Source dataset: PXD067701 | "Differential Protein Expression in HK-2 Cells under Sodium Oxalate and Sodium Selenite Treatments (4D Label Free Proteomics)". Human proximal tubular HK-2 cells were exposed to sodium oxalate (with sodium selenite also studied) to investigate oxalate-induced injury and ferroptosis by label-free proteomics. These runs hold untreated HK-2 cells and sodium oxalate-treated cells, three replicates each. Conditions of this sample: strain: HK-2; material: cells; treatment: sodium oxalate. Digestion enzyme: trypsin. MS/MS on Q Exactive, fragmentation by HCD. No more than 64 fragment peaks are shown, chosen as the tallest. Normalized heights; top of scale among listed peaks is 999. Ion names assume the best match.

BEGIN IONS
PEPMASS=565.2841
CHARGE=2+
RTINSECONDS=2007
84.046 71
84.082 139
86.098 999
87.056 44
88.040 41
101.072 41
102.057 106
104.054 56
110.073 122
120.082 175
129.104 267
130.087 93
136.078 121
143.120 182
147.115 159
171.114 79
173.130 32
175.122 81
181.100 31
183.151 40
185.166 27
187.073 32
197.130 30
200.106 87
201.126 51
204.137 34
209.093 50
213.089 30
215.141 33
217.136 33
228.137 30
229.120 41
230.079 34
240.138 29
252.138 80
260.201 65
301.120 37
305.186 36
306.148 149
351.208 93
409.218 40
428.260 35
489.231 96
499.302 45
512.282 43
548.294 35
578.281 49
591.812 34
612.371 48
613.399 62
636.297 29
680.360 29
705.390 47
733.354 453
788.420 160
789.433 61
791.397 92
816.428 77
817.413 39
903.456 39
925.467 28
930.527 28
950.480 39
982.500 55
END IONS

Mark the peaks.
733.35  y6
120.08  F immonium
102.06  a1
489.23  y4
175.12  y1
84.05  E-H2O immonium
209.09  b2-H2O
903.46  y8
636.30  y5

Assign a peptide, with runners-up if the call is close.
* EPAVPFPC(cam)GR - secure, 99%